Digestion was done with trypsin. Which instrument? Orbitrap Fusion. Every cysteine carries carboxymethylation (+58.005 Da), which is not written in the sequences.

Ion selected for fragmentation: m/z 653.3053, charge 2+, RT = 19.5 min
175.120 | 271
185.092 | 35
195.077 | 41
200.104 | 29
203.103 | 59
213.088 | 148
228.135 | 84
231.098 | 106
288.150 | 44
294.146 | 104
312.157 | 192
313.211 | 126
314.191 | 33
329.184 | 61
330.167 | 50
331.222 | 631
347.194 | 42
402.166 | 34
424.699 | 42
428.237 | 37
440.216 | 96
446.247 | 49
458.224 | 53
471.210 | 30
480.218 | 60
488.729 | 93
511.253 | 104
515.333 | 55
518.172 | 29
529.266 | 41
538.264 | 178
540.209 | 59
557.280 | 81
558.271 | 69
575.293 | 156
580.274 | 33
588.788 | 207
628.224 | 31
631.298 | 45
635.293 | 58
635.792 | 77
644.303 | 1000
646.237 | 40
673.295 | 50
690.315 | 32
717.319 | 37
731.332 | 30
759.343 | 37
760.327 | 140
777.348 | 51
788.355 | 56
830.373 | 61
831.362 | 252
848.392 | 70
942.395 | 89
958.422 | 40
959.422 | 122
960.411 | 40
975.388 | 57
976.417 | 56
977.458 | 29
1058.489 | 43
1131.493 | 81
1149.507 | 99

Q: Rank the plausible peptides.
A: ETVQASDEDRR [confident, 99%]

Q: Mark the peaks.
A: 175.120 -> y1, 331.222 -> y2, 446.247 -> y3, 575.293 -> y4, 690.315 -> y5, 777.348 -> y6, 848.392 -> y7, 424.699 -> y7^2+, 488.729 -> y8^2+, 538.264 -> y9^2+, 588.788 -> y10^2+, 231.098 -> b2, 330.167 -> b3, 458.224 -> b4, 529.266 -> b5, 731.332 -> b7, 975.388 -> b9, 1131.493 -> b10, 313.211 -> y2-18, 314.191 -> y2-17, 428.237 -> y3-18, 557.280 -> y4-18, 558.271 -> y4-17, 673.295 -> y5-17, 759.343 -> y6-18, 760.327 -> y6-17, 830.373 -> y7-18, 831.362 -> y7-17, 958.422 -> y8-18, 959.422 -> y8-17, 480.218 -> y8-17^2+, 1058.489 -> y9-17, 580.274 -> y10-17^2+, 213.088 -> b2-18, 312.157 -> b3-18, 440.216 -> b4-18, 511.253 -> b5-18, 203.103 -> a2, 644.303 -> p-18^2+, 200.104 -> int(QA), 228.135 -> int(VQ), 329.184 -> int(TVQ), 402.166 -> int(QASD)

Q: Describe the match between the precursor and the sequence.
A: With a calculated m/z of 653.3051, the error comes to +0.3 ppm.

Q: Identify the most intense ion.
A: Peak at m/z 644.303, assigned p-18^2+: the whole peptide after loss of water.